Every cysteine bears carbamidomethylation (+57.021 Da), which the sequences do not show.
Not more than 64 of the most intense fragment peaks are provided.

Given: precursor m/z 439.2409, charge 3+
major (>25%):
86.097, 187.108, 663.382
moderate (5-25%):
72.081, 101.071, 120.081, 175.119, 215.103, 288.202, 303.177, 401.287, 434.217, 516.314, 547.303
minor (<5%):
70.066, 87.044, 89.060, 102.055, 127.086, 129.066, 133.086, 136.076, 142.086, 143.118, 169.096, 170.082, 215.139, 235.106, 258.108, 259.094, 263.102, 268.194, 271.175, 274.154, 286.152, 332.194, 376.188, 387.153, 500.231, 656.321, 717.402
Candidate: GAEEIVGILMQR, firm, 99%
Mass error: +3.3 ppm | Explained intensity: 33% | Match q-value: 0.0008 | Observed mass: 1314.701 Da | Residues whose order the peaks leave open: G1-A2
Matched peaks: 175.119 -> y1 | 303.177 -> y2 | 434.217 -> y3 | 547.303 -> y4 | 274.154 -> y4^2+ | 717.402 -> y6 | 129.066 -> b2 | 258.108 -> b3 | 387.153 -> b4 | 500.231 -> b5 | 656.321 -> b7 | 286.152 -> y2-17 | 101.071 -> a2 | 72.081 -> Imm-V | 86.097 -> Imm-L/I | 102.055 -> Imm-E

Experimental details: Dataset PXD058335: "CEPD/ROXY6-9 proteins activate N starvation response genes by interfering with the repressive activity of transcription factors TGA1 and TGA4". Organism of origin: Arabidopsis thaliana. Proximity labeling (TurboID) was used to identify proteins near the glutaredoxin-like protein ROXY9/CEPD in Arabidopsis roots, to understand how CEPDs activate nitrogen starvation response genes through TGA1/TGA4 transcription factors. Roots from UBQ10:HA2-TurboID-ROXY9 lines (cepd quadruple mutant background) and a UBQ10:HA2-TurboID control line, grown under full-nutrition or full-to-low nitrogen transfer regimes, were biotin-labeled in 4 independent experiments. Digest: trypsin. Instrument | Q Exactive HF. Note that fragments of known charge are reported as if singly charged.